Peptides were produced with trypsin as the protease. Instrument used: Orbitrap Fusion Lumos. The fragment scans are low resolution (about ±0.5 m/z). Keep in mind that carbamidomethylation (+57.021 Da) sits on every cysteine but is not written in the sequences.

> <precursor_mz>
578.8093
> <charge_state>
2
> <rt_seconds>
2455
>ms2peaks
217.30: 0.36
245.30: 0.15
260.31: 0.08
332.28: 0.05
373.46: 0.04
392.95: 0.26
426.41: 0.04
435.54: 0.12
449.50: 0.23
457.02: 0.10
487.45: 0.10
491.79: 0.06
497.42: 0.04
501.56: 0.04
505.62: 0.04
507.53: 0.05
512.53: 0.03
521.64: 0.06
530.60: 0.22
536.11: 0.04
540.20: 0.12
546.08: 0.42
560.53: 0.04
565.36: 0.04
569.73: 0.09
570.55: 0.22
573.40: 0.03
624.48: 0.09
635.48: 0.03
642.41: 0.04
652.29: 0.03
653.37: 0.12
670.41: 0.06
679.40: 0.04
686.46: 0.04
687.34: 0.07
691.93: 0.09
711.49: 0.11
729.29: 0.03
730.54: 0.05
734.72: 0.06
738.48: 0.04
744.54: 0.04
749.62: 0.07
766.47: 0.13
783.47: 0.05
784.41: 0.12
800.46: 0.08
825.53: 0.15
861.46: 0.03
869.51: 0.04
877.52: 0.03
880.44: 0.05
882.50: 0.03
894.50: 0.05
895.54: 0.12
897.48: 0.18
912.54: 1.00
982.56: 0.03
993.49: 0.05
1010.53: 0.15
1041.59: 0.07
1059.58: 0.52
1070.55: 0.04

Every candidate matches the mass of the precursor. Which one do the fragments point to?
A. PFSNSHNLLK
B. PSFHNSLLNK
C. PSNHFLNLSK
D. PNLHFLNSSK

Candidate A, PFSNSHNLLK.

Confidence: very strong
Fragment annotation: 217.30 a2 | 245.30 b2 | 260.31 y2 | 332.28 b3 | 373.46 y3 | 392.95 b7++ | 449.50 b8++ | 457.02 y8++ | 487.45 y4 | 530.60 y9++ | 569.73 precursor-H2O++ | 624.48 y5 | 642.41 a6 | 652.29 b6-H2O | 653.37 b6-NH3 | 670.41 b6 | 711.49 y6 | 766.47 b7-H2O | 784.41 b7 | 825.53 y7 | 869.51 a8 | 880.44 b8-NH3 | 894.50 y8-H2O | 895.54 y8-NH3 | 897.48 b8 | 912.54 y8 | 982.56 a9 | 993.49 b9-NH3 | 1010.53 b9 | 1041.59 y9-H2O | 1059.58 y9